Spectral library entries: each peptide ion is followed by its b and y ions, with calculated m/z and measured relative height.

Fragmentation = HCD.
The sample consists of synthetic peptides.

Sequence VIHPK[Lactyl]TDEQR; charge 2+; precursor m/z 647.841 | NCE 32
175.119,82 <y1>
213.160,49 <b2>
303.178,194 <y2>
324.197,5 <b5^2>
350.219,678 <b3>
424.709,2 <y6^2>
432.220,149 <y3>
447.271,5 <b4>
473.235,377 <y7^2>
496.756,2 <b8^2>
541.765,565 <y8^2>
547.247,18 <y4>
598.307,21 <y9^2>
748.435,2 <b6>
848.411,86 <y6>
863.462,21 <b7>
945.464,1000 <y7>
992.505,31 <b8>
1082.522,136 <y8>
1120.563,10 <b9>
1195.607,1 <y9>

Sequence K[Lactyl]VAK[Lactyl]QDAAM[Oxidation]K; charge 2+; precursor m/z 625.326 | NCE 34
147.113,146 <y1>
294.148,172 <y2>
300.192,432 <b2>
365.185,125 <y3>
371.229,334 <b3>
436.222,161 <y4>
440.216,36 <y7^2>
475.734,31 <y8^2>
551.249,183 <y5>
571.345,54 <b4>
679.308,233 <y6>
814.430,58 <b6>
879.424,268 <y7>
950.461,1000 <y8>
956.505,32 <b8>
1049.530,154 <y9>

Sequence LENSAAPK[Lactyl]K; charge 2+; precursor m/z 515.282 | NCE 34
147.113,1000 <y1>
243.134,75 <b2>
347.229,378 <y2>
357.177,74 <b3>
444.209,86 <b4>
444.282,164 <y3>
515.319,230 <y4>
586.283,67 <b6>
586.356,74 <y5>

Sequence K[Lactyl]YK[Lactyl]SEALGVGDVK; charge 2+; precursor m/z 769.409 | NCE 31
147.113,327 <y1>
246.181,469 <y2>
361.208,71 <y3>
364.187,642 <b2>
418.230,508 <y4>
482.753,1 <b7^2>
511.264,17 <b8^2>
517.298,150 <y5>
560.798,6 <b9^2>
564.303,744 <b3>
574.320,584 <y6>
587.819,59 <y11^2>
646.822,39 <b11^2>
651.335,72 <b4>
669.351,58 <y12^2>
687.404,365 <y7>
758.441,323 <y8>
780.377,51 <b5>
851.415,79 <b6>
887.483,220 <y9>
964.499,48 <b7>
974.515,1000 <y10>
1021.520,88 <b8>
1120.589,18 <b9>
1174.631,764 <y11>
1177.610,12 <b10>
1292.637,11 <b11>
1337.695,170 <y12>

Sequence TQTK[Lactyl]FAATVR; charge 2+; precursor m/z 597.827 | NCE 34
175.119,201 <y1>
230.114,381 <b2>
274.187,38 <y2>
331.161,55 <b3>
375.235,87 <y3>
432.751,31 <y7^2>
446.272,160 <y4>
517.309,351 <y5>
664.378,762 <y6>
749.383,22 <b6>
864.494,388 <y7>
965.541,1000 <y8>

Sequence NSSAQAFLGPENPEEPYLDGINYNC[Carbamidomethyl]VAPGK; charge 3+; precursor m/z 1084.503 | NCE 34
147.113,117 <y1>
202.082,83 <b2>
204.134,215 <y2>
289.114,33 <b3>
301.187,1000 <y3>
360.151,23 <b4>
372.224,369 <y4>
471.293,31 <y5>
488.210,63 <b5>
559.247,97 <b6>
631.323,61 <y6>
706.315,69 <b7>
745.366,98 <y7>
819.400,67 <b8>
840.906,28 <y15^2>
876.421,48 <b9>
908.429,70 <y8>
1022.472,206 <y9>
1102.516,28 <b11>
1192.578,128 <y11>
1216.559,47 <b12>
1307.605,107 <y12>
1420.689,51 <y13>
1571.697,25 <b15>
1680.805,83 <y15>

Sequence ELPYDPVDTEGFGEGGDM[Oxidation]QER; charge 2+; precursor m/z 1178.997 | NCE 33
175.119,282 <y1>
243.134,380 <b2>
579.255,556 <y4>
808.325,729 <y7>
994.389,470 <y9>
1057.934,394 <y19^2>
1141.458,416 <y10>
1198.479,1000 <y11>
1327.522,437 <y12>
1543.597,748 <y14>
1739.718,832 <y16>

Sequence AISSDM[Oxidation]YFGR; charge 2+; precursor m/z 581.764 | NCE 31
175.119,408 <y1>
185.128,582 <b2>
232.140,113 <y2>
272.160,199 <b3>
379.209,253 <y3>
402.671,45 <y6^2>
446.187,81 <y7^2>
474.219,14 <b5>
489.703,134 <y8^2>
542.272,123 <y4>
546.245,18 <y9^2>
689.308,151 <y5>
804.334,308 <y6>
891.367,111 <y7>
931.387,55 <b8>
978.399,1000 <y8>